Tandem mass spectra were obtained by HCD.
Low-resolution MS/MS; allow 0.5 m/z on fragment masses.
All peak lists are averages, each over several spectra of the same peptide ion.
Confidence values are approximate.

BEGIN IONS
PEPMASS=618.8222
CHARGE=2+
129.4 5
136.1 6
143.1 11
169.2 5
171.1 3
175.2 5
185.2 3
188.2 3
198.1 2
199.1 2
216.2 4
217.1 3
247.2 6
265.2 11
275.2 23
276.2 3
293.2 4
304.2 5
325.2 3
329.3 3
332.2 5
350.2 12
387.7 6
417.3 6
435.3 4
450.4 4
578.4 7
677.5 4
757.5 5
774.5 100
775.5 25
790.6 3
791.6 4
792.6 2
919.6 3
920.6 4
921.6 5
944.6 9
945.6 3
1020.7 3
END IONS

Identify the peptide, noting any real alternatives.
EYGIPVQFQR, probability 0.99

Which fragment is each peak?
136.1: immonium Y; 175.2: y1; 265.2: a2; 275.2: b2-H2O; 293.2: b2; 332.2: b3-H2O; 350.2: b3; 435.3: a4; 450.4: y3; 578.4: y4; 677.5: y5; 757.5: y6-NH3; 774.5: y6; 775.5: y6 13C; 944.6: y8; 945.6: y8 13C

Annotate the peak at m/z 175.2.
m/z: 175.2 | Ion: y1 | Description: the last residue (R), charge 1+

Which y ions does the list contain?
y1, y3, y4, y5, y6 and y8.